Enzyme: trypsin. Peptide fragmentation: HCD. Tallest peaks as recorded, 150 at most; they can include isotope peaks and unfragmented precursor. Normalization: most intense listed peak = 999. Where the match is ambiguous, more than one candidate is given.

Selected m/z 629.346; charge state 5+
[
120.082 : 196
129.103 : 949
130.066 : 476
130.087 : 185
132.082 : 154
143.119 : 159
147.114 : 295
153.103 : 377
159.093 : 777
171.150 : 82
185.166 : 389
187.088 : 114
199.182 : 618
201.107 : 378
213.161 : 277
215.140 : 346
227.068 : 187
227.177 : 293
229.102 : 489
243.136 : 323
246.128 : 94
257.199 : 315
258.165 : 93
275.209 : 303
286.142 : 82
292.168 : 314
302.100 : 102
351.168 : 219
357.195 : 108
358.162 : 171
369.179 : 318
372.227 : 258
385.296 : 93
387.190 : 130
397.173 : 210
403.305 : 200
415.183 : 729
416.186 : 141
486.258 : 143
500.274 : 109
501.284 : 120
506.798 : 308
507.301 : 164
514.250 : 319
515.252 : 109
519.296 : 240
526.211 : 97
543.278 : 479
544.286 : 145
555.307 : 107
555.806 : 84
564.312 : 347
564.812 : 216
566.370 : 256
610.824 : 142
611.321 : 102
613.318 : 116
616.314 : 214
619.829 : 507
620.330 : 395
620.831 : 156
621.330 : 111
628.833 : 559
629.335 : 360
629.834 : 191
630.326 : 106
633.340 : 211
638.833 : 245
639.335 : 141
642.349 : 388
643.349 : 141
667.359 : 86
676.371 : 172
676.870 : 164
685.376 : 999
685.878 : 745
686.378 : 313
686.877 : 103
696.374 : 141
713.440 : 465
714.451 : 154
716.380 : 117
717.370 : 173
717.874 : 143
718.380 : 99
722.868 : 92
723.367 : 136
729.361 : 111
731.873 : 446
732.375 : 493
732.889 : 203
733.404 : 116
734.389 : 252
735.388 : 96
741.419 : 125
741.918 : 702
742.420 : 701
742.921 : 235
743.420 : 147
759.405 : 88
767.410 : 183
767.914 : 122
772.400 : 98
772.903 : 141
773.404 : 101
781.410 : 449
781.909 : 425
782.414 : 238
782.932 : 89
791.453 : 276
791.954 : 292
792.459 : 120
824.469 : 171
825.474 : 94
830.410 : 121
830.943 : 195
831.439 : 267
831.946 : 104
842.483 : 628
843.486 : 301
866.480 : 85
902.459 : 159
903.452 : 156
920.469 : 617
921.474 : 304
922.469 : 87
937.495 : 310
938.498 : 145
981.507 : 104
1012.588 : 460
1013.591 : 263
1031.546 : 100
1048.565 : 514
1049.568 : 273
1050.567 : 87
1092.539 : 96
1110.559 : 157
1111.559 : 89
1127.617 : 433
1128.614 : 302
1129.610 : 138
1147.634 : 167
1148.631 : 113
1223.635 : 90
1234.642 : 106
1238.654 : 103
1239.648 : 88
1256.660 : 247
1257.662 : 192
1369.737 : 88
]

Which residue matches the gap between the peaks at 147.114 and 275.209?
gap=128.095; residue=lysine (K); residue mass=128.095

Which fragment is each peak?
y1 +K: 147.114
y2 +K: 275.209
y3 +K: 403.305
y4 +Y: 566.370
y5 +F: 713.440
y6 +E: 842.483
y8 +GI: 1012.588
y8++: 506.798
y9 +D: 1127.617
y9++: 564.312
y10 +E: 1256.660
y11 +L: 1369.737
y11++: 685.376
y12++ +L: 741.918
y13++ +V: 791.453
b4: 372.227
b5 +F: 519.296
b6 +N: 633.340
b7 +T: 734.389
b8 +W: 920.469
b9 +K: 1048.565
b11++ +PM: 638.833
b12++ +W: 731.873
b13++ +V: 781.410
b14++ +V: 830.943
y1-H2O: 129.103
y1-NH3: 130.087
y2-H2O: 257.199
y3-H2O: 385.296
y6-H2O: 824.469
y9-H2O++: 555.307
y10-H2O: 1238.654
y10-H2O++: 619.829
y11-H2O++: 676.371
y12-NH3++: 733.404
b5-H2O: 501.284
b6-NH3: 616.314
b7-H2O: 716.380
b8-H2O: 902.459
b9-NH3: 1031.546
b12-H2O++: 722.868
b12-NH3++: 723.367
b13-H2O++: 772.400
int(VL-CO): 185.166
int(LL-CO): 199.182
int(PM-CO): 201.107
int(VL): 213.161
int(LE-CO): 215.140
int(LL): 227.177
int(PM): 229.102
int(LE): 243.136
int(DGI): 286.142
int(YK): 292.168
int(EDG): 302.100
int(KPM): 357.195
int(LED): 358.162
int(PMW): 415.183
int(PMWV): 514.250
int(WKPM): 543.278
int(PMWVV): 613.318
imm. F: 120.082
imm. W: 159.093
int(PMW) M+1: 416.186
y8++ M+1: 507.301
int(PMWV) M+1: 515.252
int(WKPM) M+1: 544.286
y9-H2O++ M+1: 555.806
y9++ M+1: 564.812
y10-H2O++ M+1: 620.330
y10-H2O++ M+2: 620.831
y10-H2O++ M+3: 621.330
b11++ M+1: 639.335
y11-H2O++ M+1: 676.870
y11++ M+1: 685.878
y11++ M+2: 686.378
y11++ M+3: 686.877
b12++ M+1: 732.375
b7 M+1: 735.388
y12++ M+1: 742.420
y12++ M+2: 742.921
y12++ M+3: 743.420
b13-H2O++ M+1: 772.903
b13-H2O++ M+2: 773.404
b13++ M+1: 781.909
b13++ M+2: 782.414
y13++ M+1: 791.954
y13++ M+2: 792.459
y6-H2O M+1: 825.474
b14++ M+1: 831.439
b14++ M+2: 831.946
y6 M+1: 843.486
b8 M+1: 921.474
y8 M+1: 1013.591
b9 M+1: 1049.568
b9 M+2: 1050.567
y9 M+1: 1128.614
y9 M+2: 1129.610
y10-H2O M+1: 1239.648
y10 M+1: 1257.662

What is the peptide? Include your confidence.
* KGSVFNTWKPMWVVLLEDGIEFYKKK 99%

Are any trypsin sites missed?
The peptide has 3, after K1, K24 and K25.

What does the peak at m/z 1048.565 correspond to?
The annotation at m/z 1048.565 is b9, which stands for the first 9 residues (KGSVFNTWK), charge 1+.